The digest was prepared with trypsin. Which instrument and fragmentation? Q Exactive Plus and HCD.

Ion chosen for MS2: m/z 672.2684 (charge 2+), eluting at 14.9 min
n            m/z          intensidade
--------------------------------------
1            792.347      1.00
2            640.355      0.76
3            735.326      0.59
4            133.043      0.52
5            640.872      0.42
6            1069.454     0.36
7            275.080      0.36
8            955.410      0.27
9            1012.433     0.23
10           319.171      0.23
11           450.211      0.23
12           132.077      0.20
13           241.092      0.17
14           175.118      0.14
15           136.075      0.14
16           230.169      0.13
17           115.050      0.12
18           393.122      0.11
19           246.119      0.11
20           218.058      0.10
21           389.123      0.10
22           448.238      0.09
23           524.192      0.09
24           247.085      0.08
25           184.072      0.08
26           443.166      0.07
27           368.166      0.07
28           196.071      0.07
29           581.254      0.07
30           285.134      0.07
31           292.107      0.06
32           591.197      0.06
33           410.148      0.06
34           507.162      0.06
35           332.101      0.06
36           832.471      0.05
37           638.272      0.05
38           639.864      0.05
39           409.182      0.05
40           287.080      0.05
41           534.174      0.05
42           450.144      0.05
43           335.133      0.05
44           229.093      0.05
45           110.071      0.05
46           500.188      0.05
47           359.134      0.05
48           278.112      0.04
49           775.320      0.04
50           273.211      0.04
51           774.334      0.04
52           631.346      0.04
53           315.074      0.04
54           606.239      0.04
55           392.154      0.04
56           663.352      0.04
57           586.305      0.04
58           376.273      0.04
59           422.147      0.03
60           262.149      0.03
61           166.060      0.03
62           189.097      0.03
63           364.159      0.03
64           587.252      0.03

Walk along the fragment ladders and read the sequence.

The precursor sits at m/z 672.2684 with charge 2+, so the neutral mass is 1342.522 Da.

The y ions, taken from the C-terminus, build up from water plus a proton (19.018):
y1 175.118: +156.100 = R
y2 262.149: +87.031 = S
y3 319.171: +57.022 = G
y4 450.211: +131.040 = M
y5 581.254: +131.043 = M
y6 638.272: +57.018 = G
y7 735.326: +97.054 = P
y8 792.347: +57.021 = G
y9 955.410: +163.063 = Y
y10 1012.433: +57.023 = G
y11 1069.454: +57.021 = G
Going from the last y ion to the whole peptide (MH+): 274.08 = a gap that could be C(+57.02) + N

b series, N-terminal end first, starting from the mass of a proton (1.007):
b? 115.050: +114.043 = a gap consistent with N, or G + G
b? 275.080: +160.030 = C(+57.02)
b? 332.101: +57.021 = G
b? 389.123: +57.022 = G

The steps fix [114.043]C(+57.02)GGYGPGMMGSR, where a mass stands for residues that they leave open.

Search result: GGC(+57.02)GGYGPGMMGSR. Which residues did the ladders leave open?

114.043: GG, 114.043 by calculation
Whole peptide: calculated 1342.522 Da, measured 1342.522.

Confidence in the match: 99%
Annotated peaks:
792.347: y8
735.326: y7
133.043: imm(C(cam))
1069.454: y11
275.080: b3
955.410: y9
1012.433: y10
319.171: y3
450.211: y4
175.118: y1
136.075: imm(Y)
115.050: b2
218.058: internal GC(+57.02)
389.123: b5
247.085: a3
368.166: y7^2+
581.254: y5
591.197: b7-18
332.101: b4
638.272: y6
534.174: b6-18
335.133: internal GGYG
278.112: internal GGY
775.320: y8-17
774.334: y8-18
606.239: y12-18^2+
262.149: y2